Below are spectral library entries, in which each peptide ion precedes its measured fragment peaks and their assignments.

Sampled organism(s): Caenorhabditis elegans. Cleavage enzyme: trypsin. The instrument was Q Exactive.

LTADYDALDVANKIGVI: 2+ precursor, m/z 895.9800
129.103 <56>,
187.144 <34> a2,
197.128 <33> b2-H2O,
210.026 <35>,
215.140 <39> b2,
242.077 <100>,
260.088 <61>,
288.120 <12> internal TAD,
327.129 <16>,
345.176 <31>,
401.203 <36> b4,
465.161 <11> internal ADYD,
485.198 <18>,
512.322 <15> y10-H2O^2,
529.369 <19> y5,
567.245 <11>,
583.356 <33>,
619.236 <16>,
636.349 <12>,
641.362 <18>,
714.447 <46> y7,
746.393 <31>,
754.446 <15>,
771.736 <13>,
797.447 <13>,
813.514 <13> y8,
928.538 <53> y9,
1041.638 <14> y10,
1075.562 <18>,
1112.098 <12>,
1112.632 <17>,
1157.113 <13>,
1157.625 <60>,
1227.686 <11> y12,
1271.670 <85>,
1402.726 <14>,
1403.718 <19>,
1617.853 <32>,
1638.906 <14>,
1729.941 <11>
Est. probability: 99%

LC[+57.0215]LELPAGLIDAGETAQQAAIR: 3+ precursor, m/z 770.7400
159.091 <13>,
173.128 <8>,
175.119 <9> y1,
188.103 <8>,
210.025 <54>,
216.098 <12>,
272.175 <13>,
288.202 <7> y2,
300.170 <24>,
302.953 <100>,
333.191 <10>,
359.239 <9> y3,
401.195 <7>,
455.925 <6>,
516.241 <9> b4,
559.341 <7>,
601.346 <7>,
630.362 <7>,
686.396 <9> y6,
707.878 <8>,
747.036 <7>,
757.429 <10> y7,
780.816 <7>,
786.466 <12>,
841.427 <13>,
854.430 <10> b8,
858.475 <23> y8,
941.479 <26>,
967.513 <8> b9,
1004.985 <12>,
1005.994 <22>,
1013.606 <9>,
1024.478 <25>,
1044.536 <25> y10,
1099.551 <9>,
1115.564 <13> y11,
1123.541 <8>,
1124.547 <11>,
1160.670 <10>,
1230.604 <29> y12
Est. probability: 99%

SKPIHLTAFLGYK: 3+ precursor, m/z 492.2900
110.072 <23> imm. H,
120.081 <26> imm. F,
129.102 <100> y1-H2O,
136.076 <19> imm. Y,
146.063 <26>,
171.113 <9>,
175.119 <9>,
183.150 <11>,
210.025 <82>,
223.155 <7>,
242.150 <7>,
251.149 <9>,
260.197 <6>,
261.159 <14>,
278.153 <2>,
282.083 <8>,
292.128 <4>,
313.188 <2> b3,
329.192 <6>,
348.203 <4> internal PIH,
367.197 <2> y3,
392.229 <2>,
435.757 <2>,
472.251 <2>,
480.281 <2> y4,
502.341 <2>,
525.292 <22> y9^2,
530.327 <2>,
549.277 <8>,
557.302 <2>,
563.333 <2> b5,
613.840 <3>,
630.357 <8> y11^2,
672.336 <2>,
698.383 <4> y6,
799.434 <12> y7,
816.450 <2>,
912.514 <7> y8,
918.442 <8>,
1049.564 <5> y9
Est. probability: 90%